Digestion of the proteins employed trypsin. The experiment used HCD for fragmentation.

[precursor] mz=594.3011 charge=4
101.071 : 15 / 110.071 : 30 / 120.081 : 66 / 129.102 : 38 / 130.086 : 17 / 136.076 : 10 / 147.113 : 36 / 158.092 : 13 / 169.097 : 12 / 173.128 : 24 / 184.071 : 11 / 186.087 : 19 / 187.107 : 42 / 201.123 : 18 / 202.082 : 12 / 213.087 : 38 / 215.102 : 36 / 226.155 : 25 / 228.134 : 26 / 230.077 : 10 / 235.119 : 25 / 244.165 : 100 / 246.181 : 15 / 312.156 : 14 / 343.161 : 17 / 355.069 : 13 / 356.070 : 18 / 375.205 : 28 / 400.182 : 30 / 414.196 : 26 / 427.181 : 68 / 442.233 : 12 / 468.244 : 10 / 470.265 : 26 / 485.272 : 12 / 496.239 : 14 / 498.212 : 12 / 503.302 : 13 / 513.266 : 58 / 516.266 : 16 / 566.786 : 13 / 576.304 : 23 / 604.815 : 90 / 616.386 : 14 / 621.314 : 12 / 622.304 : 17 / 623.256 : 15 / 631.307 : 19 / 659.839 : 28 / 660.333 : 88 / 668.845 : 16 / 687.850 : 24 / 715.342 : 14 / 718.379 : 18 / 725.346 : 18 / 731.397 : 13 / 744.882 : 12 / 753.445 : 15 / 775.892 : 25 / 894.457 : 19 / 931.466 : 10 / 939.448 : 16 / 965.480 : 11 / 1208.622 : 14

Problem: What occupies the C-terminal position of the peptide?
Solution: Lysine (K)

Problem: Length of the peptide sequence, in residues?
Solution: Residue count: 21.

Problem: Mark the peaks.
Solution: 244.165 (y2), 604.815 (y10(2+)), 660.333 (y11-NH3(2+)), 427.181 (int. PDVD), 513.266 (b5), 187.107 (a2), 129.102 (y1-H2O), 213.087 (int. PD), 215.102 (b2), 147.113 (y1), 400.182 (int. DVQG), 110.071 (imm(H)), 659.839 (y11-H2O(2+)), 375.205 (y3), 470.265 (y7(2+)), 414.196 (int. DINA), 228.134 (int. IN), 775.892 (y13(2+)), 226.155 (y2-H2O), 576.304 (y9(2+)), 186.087 (int. NA), 725.346 (b7), 718.379 (y12(2+)), 343.161 (int. DIN), 130.086 (y1-NH3), 668.845 (y11(2+)), 939.448 (b9), 753.445 (y6), 101.071 (imm(Q)), 1208.622 (y10), 496.239 (b5-NH3), 616.386 (y5), 312.156 (int. PDV), 503.302 (y4), 158.092 (int. NA-CO), 621.314 (y16(3+)), 485.272 (a5), 169.097 (int. AP), 442.233 (b4), 931.466 (y16(2+))

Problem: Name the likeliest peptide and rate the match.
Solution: VDINAPDVDVQGPDWHLKMPK [firm]

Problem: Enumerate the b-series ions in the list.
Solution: b2, b4, b5, b7 and b9.